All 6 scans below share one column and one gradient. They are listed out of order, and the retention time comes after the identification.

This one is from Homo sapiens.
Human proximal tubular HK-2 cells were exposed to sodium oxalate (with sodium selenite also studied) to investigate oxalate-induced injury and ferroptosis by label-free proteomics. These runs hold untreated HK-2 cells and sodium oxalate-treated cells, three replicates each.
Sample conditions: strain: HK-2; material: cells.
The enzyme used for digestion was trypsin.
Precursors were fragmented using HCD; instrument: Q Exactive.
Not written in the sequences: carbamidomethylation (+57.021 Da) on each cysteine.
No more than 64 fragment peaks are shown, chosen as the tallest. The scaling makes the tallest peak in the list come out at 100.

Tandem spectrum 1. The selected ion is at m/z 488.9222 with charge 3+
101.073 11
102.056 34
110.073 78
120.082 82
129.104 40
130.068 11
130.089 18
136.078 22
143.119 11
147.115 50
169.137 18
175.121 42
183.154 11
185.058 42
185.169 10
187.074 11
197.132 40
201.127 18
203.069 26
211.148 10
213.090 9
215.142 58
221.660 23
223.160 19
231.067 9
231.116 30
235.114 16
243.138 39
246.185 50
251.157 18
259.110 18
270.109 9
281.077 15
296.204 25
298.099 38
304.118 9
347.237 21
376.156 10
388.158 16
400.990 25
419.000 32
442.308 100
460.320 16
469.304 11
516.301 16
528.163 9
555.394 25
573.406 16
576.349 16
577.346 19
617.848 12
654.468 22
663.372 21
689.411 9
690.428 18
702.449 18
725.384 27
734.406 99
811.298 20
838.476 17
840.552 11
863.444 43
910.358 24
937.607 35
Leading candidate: DDCHPWVLPVVK
P(correct): 99%
Next best: none close
Peak identities:
y4 442.308
immonium H 110.073
y1 147.115
y2 246.185
y1-H2O 129.104
y8 937.607
a2 203.069
y5 555.394
internal PVV 296.204
b7 910.358
y4++ 221.660
y6 654.468
b6 811.298
y1-NH3 130.089
y10++ 617.848
y8++ 469.304
y7 840.552
b4 528.163
b2 231.067
RT: 71.2 min

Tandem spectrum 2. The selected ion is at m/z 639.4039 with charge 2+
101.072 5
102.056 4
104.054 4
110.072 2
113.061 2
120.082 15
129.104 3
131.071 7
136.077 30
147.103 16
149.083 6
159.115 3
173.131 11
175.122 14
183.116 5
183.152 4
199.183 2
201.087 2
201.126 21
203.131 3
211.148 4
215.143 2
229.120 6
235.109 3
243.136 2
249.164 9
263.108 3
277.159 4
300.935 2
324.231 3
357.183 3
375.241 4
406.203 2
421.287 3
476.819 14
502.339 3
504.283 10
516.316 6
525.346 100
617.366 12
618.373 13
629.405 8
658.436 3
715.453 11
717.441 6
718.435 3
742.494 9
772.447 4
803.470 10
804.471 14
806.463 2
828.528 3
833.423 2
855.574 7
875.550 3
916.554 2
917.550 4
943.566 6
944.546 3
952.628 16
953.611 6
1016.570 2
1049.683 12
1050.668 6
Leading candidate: EVPPLLLILDR
P(correct): 99%
Next best: none close
Peak identities:
y9++ 525.346
a2 201.126
y8 952.628
y8++ 476.819
y1 175.122
y9 1049.683
y6 742.494
y5 629.405
y7 855.574
y4 516.316
b2 229.120
internal PL-CO 183.152
internal PL 211.148
a1 102.056
internal PPLL 421.287
internal PLL 324.231
RT: 141.4 min

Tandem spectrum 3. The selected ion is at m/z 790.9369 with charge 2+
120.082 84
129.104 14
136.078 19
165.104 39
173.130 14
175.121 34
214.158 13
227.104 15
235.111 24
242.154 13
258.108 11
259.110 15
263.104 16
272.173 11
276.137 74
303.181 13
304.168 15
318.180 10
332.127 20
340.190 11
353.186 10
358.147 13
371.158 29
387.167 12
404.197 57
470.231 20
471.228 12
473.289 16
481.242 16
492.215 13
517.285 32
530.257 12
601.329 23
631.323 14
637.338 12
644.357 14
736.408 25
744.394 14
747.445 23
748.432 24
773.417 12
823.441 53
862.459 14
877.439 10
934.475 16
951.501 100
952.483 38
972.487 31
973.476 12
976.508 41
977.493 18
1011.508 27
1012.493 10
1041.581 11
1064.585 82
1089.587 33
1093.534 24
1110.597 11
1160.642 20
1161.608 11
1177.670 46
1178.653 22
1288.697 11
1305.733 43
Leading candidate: FQQLIQSSFVVER
P(correct): 99%
Next best: none close
Peak identities:
y8 951.501
immonium F 120.082
y9 1064.585
b2 276.137
b3 404.197
y7 823.441
y10 1177.670
y11 1305.733
y1 175.121
b4 517.285
y6 736.408
internal SF 235.111
y10-NH3 1160.642
y8-NH3 934.475
y2 304.168
b2-NH3 259.110
internal QL 242.154
internal QL-CO 214.158
b3-NH3 387.167
b10-NH3 1161.608
y11-NH3 1288.697
RT: 70.5 min

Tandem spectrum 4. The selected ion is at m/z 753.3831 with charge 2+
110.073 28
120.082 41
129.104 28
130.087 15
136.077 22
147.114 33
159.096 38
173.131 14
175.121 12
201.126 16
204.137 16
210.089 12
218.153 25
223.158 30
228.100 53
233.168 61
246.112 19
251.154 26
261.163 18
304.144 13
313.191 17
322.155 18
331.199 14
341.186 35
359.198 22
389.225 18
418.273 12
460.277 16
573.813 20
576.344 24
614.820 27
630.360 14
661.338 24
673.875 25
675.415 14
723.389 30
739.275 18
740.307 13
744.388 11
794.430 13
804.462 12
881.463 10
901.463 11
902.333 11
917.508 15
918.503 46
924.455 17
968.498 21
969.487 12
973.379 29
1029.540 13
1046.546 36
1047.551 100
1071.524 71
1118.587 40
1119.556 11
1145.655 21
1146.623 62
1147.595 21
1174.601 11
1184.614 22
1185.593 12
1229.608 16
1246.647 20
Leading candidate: SPHIFALSDEAYR
P(correct): 99%
Next best: none close
Peak identities:
y9 1071.524
immonium F 120.082
immonium H 110.073
y11++ 661.338
immonium Y 136.077
y10 1184.614
b9 968.498
b3 322.155
y8 924.455
b3-H2O 304.144
y1 175.121
RT: 39.7 min

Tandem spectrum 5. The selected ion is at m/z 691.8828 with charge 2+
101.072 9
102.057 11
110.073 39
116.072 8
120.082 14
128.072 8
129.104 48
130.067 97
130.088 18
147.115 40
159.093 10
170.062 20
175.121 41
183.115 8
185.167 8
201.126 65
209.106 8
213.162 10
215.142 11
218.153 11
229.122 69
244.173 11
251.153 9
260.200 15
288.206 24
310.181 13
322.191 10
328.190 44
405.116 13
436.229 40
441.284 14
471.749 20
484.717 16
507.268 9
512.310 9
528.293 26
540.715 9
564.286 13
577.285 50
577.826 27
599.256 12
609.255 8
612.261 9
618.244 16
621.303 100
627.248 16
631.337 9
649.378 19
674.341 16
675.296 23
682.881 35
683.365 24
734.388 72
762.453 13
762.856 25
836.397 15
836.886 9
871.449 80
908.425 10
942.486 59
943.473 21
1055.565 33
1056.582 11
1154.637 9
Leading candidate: EVVLAHLGGGSTSR
P(correct): 99%
Next best: none close
Peak identities:
y7 621.303
y9 871.449
y8 734.388
b2 229.122
a2 201.126
y10 942.486
b3 328.190
y1 175.121
y9++ 436.229
immonium H 110.073
prec-H2O++ 682.881
y11 1055.565
y12++ 577.826
y11++ 528.293
prec-NH3++ 683.365
y10++ 471.749
b6 649.378
b3-H2O 310.181
b7 762.453
y6 564.286
a1 102.057
internal VL 213.162
internal LAH 322.191
y12 1154.637
b5 512.310
internal HL 251.153
internal VL-CO 185.167
internal AH 209.106
RT: 22.8 min

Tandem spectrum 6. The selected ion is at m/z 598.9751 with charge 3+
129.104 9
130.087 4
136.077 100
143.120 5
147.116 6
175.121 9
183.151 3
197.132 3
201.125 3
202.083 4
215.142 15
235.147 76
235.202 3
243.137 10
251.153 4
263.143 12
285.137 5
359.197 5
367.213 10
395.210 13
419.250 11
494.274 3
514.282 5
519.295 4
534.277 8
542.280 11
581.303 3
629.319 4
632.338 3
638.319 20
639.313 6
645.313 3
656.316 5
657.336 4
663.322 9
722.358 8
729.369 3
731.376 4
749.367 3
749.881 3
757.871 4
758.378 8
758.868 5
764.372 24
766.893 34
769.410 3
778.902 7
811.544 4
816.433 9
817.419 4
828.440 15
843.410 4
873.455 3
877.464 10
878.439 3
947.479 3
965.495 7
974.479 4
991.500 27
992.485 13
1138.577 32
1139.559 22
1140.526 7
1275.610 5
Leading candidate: YVGSLHFNITEDMLR
P(correct): 99%
Next best: none close
Peak identities:
immonium Y 136.077
a2 235.147
y13++ 766.893
y9 1138.577
y8 991.500
y6 764.372
y10++ 638.319
internal IT 215.142
internal GSLH 395.210
b2 263.143
y3 419.250
y7 877.464
y14++ 816.433
y1 175.121
y5 663.322
y4 534.277
y13-NH3++ 758.378
internal HF 285.137
y8-NH3 974.479
internal LH 251.153
y10-H2O++ 629.319
b6 657.336
internal SL 201.125
y12-H2O++ 729.369
internal IT-H2O 197.132
y5-H2O 645.313
RT: 83.6 min